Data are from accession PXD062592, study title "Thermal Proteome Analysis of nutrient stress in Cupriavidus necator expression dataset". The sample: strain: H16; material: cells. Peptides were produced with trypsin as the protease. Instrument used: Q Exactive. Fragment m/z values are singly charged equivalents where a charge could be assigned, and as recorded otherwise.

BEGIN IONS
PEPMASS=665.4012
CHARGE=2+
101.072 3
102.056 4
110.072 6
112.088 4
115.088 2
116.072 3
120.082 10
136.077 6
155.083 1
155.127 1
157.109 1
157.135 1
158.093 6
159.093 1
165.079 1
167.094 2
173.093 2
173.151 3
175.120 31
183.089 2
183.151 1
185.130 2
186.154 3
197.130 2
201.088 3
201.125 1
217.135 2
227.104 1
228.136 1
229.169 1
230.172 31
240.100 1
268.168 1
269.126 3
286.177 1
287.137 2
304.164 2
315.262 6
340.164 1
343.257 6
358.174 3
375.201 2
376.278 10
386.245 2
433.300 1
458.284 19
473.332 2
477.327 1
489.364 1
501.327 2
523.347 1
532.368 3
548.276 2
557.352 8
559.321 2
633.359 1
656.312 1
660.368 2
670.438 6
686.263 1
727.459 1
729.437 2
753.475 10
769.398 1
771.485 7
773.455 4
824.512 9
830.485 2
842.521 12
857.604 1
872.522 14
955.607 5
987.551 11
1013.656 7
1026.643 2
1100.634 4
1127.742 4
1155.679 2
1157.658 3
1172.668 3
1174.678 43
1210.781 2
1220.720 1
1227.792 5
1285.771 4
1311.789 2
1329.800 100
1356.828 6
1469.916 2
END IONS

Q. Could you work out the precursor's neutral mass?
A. The m/z less the proton mass (1.00728), all multiplied by 2, is 1328.788 Da.

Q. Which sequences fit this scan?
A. [+229.1629]-LDVLTALAER 0.99

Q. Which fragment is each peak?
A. 102.056 (immonium E) | 112.088 (immonium R-NH3) | 157.109 (y1-H2O) | 158.093 (y1-NH3) | 175.120 (y1) | 230.172 (intact tag) | 268.168 (int(LTA-H2O)) | 286.177 (int(LTA)) | 287.137 (y2-NH3) | 304.164 (y2) | 315.262 (a1) | 343.257 (b1) | 358.174 (y3-NH3) | 375.201 (y3) | 458.284 (b2) | 557.352 (b3) | 559.321 (y5) | 660.368 (y6) | 670.438 (b4) | 753.475 (b5-H2O) | 771.485 (b5) | 773.455 (y7) | 824.512 (b6-H2O) | 842.521 (b6) | 872.522 (y8) | 955.607 (b7) | 987.551 (y9) | 1026.643 (b8) | 1155.679 (b9) | 1329.800 (parent)

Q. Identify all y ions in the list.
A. y1, y2, y3, y5, y6, y7, y8 and y9.

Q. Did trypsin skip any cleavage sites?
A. It has none.